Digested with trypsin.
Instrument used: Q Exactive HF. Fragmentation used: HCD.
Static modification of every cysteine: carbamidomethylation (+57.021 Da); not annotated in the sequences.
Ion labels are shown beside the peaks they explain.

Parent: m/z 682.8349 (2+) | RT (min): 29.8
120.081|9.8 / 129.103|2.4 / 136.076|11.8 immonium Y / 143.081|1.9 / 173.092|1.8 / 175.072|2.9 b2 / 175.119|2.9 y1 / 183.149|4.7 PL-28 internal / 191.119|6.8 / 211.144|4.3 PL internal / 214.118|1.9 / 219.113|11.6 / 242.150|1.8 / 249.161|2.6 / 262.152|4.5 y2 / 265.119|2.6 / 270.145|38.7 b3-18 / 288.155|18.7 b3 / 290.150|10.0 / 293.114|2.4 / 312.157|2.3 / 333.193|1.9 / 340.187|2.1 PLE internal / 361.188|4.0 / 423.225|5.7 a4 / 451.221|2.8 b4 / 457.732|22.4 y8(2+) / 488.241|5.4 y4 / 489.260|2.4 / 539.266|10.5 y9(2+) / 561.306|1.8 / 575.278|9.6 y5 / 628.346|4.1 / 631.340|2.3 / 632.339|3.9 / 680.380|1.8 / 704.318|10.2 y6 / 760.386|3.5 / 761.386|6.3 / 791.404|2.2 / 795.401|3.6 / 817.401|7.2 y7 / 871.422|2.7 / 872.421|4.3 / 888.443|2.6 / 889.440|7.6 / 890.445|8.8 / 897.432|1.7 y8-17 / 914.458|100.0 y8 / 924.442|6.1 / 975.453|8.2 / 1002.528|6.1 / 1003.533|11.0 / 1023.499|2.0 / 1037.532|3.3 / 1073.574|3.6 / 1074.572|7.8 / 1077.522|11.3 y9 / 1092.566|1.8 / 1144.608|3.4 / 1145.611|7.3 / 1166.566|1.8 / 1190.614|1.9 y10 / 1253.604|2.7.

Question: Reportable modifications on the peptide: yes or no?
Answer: No, none to report.

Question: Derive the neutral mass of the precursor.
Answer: With 1.00728 as the proton mass, (m/z − 1.00728) × 2 = 1363.655 Da.

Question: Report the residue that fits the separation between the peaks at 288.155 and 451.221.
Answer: Gap 163.066: tyrosine (Y), residue mass 163.063.

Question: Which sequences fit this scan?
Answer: SSLYPLESPESR, very likely
Probable co-eluting peptide: FAAALQEAAQVDK [z=2] - b2 219.113, b3 290.150, b4 361.188, y6 631.340, y7 760.386, y8 888.443